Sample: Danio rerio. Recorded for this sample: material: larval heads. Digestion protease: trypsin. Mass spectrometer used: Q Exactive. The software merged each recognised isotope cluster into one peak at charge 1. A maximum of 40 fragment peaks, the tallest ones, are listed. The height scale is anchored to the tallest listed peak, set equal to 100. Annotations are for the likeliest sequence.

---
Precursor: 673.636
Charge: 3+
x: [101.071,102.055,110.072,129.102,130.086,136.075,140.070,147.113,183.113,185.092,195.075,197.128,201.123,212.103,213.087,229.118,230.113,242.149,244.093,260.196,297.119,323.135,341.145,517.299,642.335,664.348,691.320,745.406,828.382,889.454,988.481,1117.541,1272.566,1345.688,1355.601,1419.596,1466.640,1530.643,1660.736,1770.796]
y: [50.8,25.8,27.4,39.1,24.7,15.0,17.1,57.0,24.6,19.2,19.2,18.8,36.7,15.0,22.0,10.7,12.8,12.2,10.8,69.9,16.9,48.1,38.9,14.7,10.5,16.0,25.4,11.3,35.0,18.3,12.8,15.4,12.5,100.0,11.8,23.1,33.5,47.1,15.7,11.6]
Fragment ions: {"147.113": "y1 +K", "260.196": "y2 +L", "691.320": "y6", "828.382": "y7 +H", "1272.566": "y11", "1419.596": "y12 +M[Oxidation]", "1660.736": "y14 +LQ", "129.102": "y1-18", "130.086": "y1-17", "1355.601": "y12-64", "1530.643": "y13-17", "1770.796": "y15-18", "213.087": "b2-18", "341.145": "b3-18", "102.055": "a1", "201.123": "int. DL-28", "212.103": "int. TQ-18", "229.118": "int. DL", "230.113": "int. TQ", "242.149": "int. QL", "101.071": "immonium Q", "110.072": "immonium H"}
Putative peptide: ETQLQM[Oxidation]DDTLHSNDDLK
Confidence: probable, 90%
Not ruled out: none close
Monoisotopic mass: 2017.8899 Da | Matched intensity: 60% | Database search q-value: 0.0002 | Source protein: Atrial myosin heavy chain (myh6, Q6YJK1) | Protein's organism: Danio rerio | Observed mass: 2017.886 Da | Residues whose order the peaks leave open: E1-Q3, L4-Q5, D7-L10, S12-D15